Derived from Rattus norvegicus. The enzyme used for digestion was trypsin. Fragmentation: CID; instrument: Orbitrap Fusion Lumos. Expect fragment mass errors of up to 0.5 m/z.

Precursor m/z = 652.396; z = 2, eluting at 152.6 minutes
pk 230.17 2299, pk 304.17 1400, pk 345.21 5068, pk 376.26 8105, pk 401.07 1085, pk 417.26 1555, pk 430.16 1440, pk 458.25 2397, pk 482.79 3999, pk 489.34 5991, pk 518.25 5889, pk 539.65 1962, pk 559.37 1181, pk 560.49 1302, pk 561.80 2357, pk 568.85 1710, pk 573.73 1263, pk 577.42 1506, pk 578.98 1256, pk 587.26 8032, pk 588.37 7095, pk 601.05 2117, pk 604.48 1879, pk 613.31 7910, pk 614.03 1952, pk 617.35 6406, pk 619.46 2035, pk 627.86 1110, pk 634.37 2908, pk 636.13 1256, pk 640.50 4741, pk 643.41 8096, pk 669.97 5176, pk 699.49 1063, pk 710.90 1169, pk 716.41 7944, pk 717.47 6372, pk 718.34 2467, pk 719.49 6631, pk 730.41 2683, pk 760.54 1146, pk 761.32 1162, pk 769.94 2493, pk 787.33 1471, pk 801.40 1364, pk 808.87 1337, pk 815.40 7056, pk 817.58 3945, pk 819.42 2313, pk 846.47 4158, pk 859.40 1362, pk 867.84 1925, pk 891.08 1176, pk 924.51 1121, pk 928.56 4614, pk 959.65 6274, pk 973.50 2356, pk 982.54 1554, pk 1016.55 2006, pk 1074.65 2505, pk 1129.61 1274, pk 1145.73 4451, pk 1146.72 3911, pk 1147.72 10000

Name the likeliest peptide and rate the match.
#1 (tmt)-DLEEVLK(tmt): 90%
#2 (tmt)-DLEEVIK(tmt): 5%
These differ only by I and L, which have the same mass.

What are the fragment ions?
376.26	y1+
643.41	parent-H2O++
587.26	b3+
716.41	b4+
815.40	b5+
717.47	y4+
959.65	y6+
489.34	y2+
345.21	b1+
928.56	b6+
846.47	y5+
718.34	y4+ M+1
458.25	b2+
559.37	a3+
699.49	y4-H2O+

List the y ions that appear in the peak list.
y1, y2, y4, y5 and y6.